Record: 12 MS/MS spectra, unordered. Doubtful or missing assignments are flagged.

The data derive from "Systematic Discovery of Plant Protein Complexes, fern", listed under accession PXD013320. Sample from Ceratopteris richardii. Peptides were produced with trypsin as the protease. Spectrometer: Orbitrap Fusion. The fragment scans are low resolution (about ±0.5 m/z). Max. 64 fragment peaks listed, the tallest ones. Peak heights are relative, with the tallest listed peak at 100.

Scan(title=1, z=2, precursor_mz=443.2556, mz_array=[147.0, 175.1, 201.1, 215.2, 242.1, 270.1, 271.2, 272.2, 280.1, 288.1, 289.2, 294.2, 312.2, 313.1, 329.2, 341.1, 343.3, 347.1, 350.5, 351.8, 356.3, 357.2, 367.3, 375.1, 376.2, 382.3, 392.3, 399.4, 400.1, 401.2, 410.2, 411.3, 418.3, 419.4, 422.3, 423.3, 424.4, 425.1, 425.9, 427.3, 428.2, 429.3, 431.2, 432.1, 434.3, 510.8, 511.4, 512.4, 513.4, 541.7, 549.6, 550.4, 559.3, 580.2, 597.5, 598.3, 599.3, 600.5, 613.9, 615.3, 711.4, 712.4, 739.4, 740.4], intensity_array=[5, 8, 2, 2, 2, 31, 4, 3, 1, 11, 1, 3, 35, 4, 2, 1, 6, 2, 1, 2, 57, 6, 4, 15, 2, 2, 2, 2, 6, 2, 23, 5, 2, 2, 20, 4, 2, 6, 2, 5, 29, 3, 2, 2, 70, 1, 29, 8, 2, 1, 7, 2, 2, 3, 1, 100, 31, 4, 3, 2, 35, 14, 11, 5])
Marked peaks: b2 at 175.1, b3-H2O at 270.1, b3 at 288.1, y3 at 343.3, y7^2 at 356.3, b4 at 375.1, b4 isotope at 376.2, b5-H2O at 428.2, b5-H2O isotope at 429.3, precursor-H2O^2 at 434.3, y5 at 511.4, y5 isotope at 512.4, y6 at 598.3, y6 isotope at 599.3, y7 at 711.4, y7 isotope at 712.4, b8 at 739.4, b8 isotope at 740.4
Proposed peptide: SSISAPPVK [probable, 95%]
PTMs: none
Precursor error: -0.1 ppm

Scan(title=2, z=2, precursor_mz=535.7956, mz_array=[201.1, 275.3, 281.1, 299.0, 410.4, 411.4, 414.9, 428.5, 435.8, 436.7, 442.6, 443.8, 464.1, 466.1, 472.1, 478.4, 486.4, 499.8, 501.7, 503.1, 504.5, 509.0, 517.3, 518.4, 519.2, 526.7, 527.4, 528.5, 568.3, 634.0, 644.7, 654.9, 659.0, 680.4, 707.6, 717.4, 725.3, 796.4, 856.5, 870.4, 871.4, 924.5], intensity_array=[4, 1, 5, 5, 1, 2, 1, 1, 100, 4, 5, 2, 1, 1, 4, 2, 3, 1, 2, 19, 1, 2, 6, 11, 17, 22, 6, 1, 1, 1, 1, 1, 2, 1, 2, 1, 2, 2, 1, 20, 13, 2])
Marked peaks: b3-NH3 at 281.1, y8^2 at 435.8, y9^2 at 486.4, precursor-H2O^2 at 526.7, y8 at 870.4, y8 isotope at 871.4, b9 at 924.5
Proposed peptide: VTPNNVDIAK [favoured, 65%]

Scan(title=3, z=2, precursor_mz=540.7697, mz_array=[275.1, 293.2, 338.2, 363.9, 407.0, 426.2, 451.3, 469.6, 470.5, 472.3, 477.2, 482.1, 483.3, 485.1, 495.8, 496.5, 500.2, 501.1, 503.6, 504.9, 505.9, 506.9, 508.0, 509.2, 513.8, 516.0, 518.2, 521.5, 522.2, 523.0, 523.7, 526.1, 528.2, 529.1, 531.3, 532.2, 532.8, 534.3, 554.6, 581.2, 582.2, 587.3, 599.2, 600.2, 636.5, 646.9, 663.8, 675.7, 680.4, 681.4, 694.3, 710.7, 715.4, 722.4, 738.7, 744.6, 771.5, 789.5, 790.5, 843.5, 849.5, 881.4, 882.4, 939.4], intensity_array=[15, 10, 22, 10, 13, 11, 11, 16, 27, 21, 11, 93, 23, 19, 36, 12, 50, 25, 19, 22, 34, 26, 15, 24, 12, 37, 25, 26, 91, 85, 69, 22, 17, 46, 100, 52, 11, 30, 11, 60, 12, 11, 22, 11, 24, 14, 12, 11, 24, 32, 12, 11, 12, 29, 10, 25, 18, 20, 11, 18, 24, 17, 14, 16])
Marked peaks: y4 at 482.1, y4 isotope at 483.3, b5 at 500.2, precursor-H2O^2 at 531.3, y5 at 581.2, y5 isotope at 582.2, b6 at 599.2, b6 isotope at 600.2, y6 at 680.4, b8 at 849.5
Proposed peptide: AAEEVVYSGR [probable, 85%]
PTMs: none
Precursor error: +0.1 ppm

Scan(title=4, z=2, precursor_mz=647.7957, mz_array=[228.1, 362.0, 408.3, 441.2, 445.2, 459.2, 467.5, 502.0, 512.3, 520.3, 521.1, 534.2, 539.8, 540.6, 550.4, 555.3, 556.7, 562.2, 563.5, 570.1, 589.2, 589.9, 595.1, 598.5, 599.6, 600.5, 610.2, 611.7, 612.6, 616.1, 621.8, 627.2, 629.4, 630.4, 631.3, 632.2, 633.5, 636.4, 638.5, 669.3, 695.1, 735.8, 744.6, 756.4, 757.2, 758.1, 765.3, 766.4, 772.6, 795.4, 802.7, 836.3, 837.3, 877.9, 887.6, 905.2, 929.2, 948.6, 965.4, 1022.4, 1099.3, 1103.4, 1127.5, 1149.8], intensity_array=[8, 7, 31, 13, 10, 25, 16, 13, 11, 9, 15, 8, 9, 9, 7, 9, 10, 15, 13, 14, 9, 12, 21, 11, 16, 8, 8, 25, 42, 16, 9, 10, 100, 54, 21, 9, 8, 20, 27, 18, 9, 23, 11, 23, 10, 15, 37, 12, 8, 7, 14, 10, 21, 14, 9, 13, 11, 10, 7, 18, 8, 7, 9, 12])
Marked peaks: y3 at 408.3, b4-H2O at 441.2, b4 at 459.2, b5-H2O at 512.3, y4 at 521.1, y9^2 at 539.8, b6-H2O at 627.2, b7-H2O at 756.4, b7-H2O isotope at 757.2, y6 at 765.3, y6 isotope at 766.4, y7 at 836.3, y8 at 965.4
Proposed peptide: ESIEADEIM(ox)NK [probable, 95%]
PTMs: oxidation on M9
Precursor error: +0.8 ppm

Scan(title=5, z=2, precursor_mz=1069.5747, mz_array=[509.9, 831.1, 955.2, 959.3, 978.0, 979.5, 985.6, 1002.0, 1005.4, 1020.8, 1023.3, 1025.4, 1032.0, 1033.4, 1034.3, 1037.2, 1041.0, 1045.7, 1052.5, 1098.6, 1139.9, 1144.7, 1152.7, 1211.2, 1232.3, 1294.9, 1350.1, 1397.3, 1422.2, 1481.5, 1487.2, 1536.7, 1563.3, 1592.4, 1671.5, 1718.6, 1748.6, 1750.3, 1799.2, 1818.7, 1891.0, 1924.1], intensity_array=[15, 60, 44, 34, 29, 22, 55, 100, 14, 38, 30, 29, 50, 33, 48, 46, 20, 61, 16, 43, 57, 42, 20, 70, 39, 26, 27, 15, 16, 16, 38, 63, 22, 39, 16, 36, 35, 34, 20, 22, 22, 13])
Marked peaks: no assignments
Proposed peptide: not identified

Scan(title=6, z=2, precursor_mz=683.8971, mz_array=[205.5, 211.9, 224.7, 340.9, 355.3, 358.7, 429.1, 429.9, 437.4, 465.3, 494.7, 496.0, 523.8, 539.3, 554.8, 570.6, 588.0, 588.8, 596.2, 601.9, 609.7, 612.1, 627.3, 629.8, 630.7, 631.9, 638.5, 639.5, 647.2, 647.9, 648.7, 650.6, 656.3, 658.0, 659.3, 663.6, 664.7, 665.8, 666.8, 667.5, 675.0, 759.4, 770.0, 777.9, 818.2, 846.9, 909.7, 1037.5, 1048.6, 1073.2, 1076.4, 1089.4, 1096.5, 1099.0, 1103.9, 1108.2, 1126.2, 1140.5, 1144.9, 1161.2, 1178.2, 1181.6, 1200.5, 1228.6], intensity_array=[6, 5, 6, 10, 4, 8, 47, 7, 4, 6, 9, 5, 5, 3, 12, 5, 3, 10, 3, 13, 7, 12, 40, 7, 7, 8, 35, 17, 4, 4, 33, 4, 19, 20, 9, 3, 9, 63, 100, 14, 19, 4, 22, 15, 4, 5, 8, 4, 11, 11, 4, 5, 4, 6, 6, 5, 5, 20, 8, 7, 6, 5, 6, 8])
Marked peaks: no assignments
Proposed peptide: no confident match

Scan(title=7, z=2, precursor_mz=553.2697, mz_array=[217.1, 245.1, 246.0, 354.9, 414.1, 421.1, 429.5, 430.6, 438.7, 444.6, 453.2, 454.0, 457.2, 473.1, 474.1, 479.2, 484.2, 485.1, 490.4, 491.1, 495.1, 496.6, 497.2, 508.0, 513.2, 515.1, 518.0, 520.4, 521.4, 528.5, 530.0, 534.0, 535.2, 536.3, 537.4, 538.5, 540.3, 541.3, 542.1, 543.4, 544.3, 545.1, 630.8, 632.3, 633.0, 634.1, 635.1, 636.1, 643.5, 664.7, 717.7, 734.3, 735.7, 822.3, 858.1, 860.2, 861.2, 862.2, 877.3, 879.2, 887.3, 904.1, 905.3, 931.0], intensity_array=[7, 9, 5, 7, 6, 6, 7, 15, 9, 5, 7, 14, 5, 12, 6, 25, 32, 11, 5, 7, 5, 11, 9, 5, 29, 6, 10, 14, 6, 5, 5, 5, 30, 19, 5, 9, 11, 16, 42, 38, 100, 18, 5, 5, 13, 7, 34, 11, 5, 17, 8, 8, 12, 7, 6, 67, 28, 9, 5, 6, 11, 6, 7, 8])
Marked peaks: no assignments
Proposed peptide: no reliable match

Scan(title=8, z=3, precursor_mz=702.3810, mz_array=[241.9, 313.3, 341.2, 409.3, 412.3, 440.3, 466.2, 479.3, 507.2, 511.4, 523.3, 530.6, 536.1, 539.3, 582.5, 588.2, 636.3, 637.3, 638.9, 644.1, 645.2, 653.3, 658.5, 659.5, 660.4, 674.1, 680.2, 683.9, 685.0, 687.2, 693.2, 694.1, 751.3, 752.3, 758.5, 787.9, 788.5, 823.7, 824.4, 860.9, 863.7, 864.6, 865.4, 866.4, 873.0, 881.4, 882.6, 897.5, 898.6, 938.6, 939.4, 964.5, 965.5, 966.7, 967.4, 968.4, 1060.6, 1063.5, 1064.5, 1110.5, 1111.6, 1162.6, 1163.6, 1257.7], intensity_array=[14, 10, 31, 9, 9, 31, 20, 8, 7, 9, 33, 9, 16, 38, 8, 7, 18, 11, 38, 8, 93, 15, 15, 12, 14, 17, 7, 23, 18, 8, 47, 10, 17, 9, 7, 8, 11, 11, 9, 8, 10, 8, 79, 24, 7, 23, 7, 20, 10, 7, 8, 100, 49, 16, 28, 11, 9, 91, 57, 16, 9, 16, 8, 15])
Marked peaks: no assignments
Proposed peptide: no confident match

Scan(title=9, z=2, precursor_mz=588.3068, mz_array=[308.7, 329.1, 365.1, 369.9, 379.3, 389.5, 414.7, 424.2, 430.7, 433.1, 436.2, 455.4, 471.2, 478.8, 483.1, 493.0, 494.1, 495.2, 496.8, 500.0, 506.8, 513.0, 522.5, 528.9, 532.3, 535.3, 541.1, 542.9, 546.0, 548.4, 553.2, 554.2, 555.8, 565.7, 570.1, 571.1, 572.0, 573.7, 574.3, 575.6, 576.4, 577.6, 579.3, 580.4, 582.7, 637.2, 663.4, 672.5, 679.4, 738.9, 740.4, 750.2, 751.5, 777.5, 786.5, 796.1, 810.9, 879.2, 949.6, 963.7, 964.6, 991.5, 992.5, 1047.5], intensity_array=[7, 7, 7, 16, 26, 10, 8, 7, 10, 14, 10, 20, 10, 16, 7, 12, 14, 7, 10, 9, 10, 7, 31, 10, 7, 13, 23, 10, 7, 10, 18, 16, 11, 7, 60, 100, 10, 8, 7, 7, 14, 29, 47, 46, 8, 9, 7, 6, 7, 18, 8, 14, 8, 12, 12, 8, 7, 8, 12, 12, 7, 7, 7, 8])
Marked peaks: y4 at 436.2, y5 at 493.0, precursor-H2O^2 at 579.3, y6 at 679.4, b7 at 740.4, y7 at 750.2, y9 at 991.5
Proposed peptide: ALLQAWGSSDK [favoured, 70%]

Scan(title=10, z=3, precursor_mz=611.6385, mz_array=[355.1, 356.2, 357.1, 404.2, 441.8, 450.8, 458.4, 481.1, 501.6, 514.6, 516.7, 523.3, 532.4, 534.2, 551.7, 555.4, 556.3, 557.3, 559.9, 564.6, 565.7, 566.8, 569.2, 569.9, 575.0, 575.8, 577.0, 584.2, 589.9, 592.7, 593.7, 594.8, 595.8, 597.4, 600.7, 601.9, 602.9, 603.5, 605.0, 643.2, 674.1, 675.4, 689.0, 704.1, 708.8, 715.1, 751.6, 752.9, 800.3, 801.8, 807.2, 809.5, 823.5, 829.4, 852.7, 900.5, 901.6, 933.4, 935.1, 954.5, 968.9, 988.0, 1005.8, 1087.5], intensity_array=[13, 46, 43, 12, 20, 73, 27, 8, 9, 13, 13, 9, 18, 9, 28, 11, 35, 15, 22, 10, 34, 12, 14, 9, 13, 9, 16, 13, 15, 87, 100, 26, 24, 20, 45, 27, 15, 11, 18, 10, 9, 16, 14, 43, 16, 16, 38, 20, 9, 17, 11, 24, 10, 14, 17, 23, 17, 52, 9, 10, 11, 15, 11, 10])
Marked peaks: no assignments
Proposed peptide: no reliable match

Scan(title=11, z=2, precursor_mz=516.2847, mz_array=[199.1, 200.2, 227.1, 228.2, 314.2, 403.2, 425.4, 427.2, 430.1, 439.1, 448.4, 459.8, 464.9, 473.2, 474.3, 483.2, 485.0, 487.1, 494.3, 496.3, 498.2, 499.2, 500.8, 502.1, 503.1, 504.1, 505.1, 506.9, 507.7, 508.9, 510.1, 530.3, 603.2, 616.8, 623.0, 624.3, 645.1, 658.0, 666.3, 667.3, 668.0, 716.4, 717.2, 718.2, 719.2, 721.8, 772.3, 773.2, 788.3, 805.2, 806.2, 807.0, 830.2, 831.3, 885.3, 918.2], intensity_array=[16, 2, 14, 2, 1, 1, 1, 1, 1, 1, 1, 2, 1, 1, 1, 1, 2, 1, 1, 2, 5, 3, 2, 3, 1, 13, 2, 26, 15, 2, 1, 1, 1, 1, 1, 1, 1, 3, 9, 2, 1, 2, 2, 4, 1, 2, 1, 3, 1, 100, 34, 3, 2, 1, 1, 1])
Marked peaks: a2 at 199.1, b2 at 227.1, precursor-H2O^2 at 506.9, y6 at 718.2, y6 isotope at 719.2, y7 at 805.2, y7 isotope at 806.2
Proposed peptide: LISDEDVLK [probable, 90%]
PTMs: none
Precursor error: +0.2 ppm

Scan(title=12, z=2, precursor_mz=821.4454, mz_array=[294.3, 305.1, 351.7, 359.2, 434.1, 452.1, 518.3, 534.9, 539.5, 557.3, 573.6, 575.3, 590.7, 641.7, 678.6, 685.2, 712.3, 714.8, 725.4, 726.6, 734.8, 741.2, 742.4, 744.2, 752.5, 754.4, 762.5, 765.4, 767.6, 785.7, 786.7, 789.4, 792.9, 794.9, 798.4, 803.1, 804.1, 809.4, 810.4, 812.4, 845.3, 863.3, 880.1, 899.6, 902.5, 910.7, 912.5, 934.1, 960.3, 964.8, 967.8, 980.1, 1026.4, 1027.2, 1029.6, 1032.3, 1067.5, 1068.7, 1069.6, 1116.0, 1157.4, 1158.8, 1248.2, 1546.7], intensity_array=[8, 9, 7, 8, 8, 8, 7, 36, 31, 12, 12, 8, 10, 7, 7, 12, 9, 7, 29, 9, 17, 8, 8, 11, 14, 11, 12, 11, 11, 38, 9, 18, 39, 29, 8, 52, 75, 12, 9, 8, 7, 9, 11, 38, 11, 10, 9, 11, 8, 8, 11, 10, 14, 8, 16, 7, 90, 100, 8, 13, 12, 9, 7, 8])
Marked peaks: no assignments
Proposed peptide: unidentified